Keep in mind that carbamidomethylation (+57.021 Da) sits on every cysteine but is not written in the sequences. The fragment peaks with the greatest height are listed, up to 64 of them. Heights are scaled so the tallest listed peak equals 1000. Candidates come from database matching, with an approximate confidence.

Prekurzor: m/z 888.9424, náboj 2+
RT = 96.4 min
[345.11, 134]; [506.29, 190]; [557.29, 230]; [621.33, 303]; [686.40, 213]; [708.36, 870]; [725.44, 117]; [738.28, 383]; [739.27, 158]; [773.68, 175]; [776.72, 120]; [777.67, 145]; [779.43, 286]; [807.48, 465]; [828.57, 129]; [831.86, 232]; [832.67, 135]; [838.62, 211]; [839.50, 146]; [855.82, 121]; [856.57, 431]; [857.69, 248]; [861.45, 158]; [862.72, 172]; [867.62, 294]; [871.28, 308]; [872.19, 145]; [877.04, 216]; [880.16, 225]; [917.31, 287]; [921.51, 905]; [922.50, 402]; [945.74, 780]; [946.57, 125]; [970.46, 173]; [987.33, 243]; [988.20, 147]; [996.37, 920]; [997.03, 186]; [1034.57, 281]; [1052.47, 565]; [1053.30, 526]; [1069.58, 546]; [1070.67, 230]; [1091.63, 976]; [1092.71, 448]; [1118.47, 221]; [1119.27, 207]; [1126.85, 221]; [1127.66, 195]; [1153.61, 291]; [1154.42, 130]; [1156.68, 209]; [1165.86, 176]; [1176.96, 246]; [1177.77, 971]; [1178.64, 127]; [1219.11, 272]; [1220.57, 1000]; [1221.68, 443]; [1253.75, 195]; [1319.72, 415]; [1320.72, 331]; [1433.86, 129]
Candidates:
  TNEIVEGLNVSDMTVR [99%]
Modified residues: none
Molecular formula: C73H125N21O28S
Monoisotopic mass: 1775.8724 Da
Share of listed intensity explained: 50%
Bond coverage: 10 of 15
From protein: Lactose phosphotransferase system repressor (lacR, P67743)
Taxon: Staphylococcus aureus
Neutral mass: 1775.870 Da
Fragment matches:
1220.57 y11+
1091.63 y10+
921.51 y8+
708.36 y6+
1069.58 b10+
807.48 y7+
1092.71 y10+ M+1
1221.68 y11+ M+1
856.57 b8+
1319.72 y12+
922.50 y8+ M+1
1320.72 y12+ M+1
621.33 y5+
1034.57 y9+
857.69 b8+ M+1
557.29 b5+
1070.67 b10+ M+1
880.16 precursor-H2O++
686.40 b6+
838.62 y15++ or b8-H2O+
1156.68 b11+
1253.75 b12-H2O+
506.29 y4+
970.46 b9+
345.11 b3+
725.44 b7-H2O+

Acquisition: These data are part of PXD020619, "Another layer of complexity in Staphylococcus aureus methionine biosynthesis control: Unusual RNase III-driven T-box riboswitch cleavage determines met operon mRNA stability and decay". The sample derives from Staphylococcus aureus subsp. aureus str. Newman. The protease used was trypsin. Precursor fragmentation: CID. Fragment tolerance: 0.5 m/z.